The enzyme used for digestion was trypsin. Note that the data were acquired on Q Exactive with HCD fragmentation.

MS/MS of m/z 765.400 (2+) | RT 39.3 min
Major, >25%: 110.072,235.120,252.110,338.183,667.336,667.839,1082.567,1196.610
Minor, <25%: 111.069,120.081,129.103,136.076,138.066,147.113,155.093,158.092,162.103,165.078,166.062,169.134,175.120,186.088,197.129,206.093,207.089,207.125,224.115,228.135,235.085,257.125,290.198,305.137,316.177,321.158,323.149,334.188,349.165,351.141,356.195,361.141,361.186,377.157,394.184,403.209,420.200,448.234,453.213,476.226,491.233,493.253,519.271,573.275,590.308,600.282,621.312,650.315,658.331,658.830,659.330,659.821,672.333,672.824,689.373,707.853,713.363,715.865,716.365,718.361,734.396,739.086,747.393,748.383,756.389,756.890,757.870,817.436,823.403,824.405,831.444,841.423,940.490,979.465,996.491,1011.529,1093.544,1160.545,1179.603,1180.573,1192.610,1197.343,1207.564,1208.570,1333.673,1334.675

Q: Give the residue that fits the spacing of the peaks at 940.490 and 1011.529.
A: A gap of 71.039 fits alanine (A), residue mass 71.037.

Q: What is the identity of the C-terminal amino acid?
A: Arginine, written R.

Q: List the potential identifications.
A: VPHNAAVQIFDYR
Reliability: 99%

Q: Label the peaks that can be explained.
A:
y1 +R	175.120
y2 +Y	338.183
y3 +D	453.213
y4 +F	600.282
y5 +I	713.363
y6 +Q	841.423
y7 +V	940.490
y8 +A	1011.529
y9 +A	1082.567
y10 +N	1196.610
y11 +H	1333.673
y11++	667.336
y12++ +P	715.865
b2 +VP	197.129
b3 +H	334.188
b4 +N	448.234
b5 +A	519.271
b6 +A	590.308
b7 +V	689.373
b8 +Q	817.436
b11 +IFD	1192.610
y1-NH3	158.092
y2-NH3	321.158
y6-H2O	823.403
y6-NH3	824.405
y11-H2O++	658.331
y11-NH3++	658.830
b3-H2O	316.177
b6-NH3	573.275
a2	169.134
precursor-H2O++	756.389
precursor-NH3++	756.890
int(NA)	186.088
int(PH-CO)	207.125
int(HN-CO)	224.115
int(VQ)	228.135
int(PH)	235.120
int(HN)	252.110
int(NAA)	257.125
int(HNA)	323.149
int(PHN)	349.165
int(NAAV)	356.195
int(HNAA)	394.184
int(PHNA)	420.200
imm. H	110.072
imm. F	120.081
imm. Y	136.076
y11-NH3++ isotope	659.330
y11++ isotope	667.839
y12++ isotope	716.365
y11 isotope	1334.675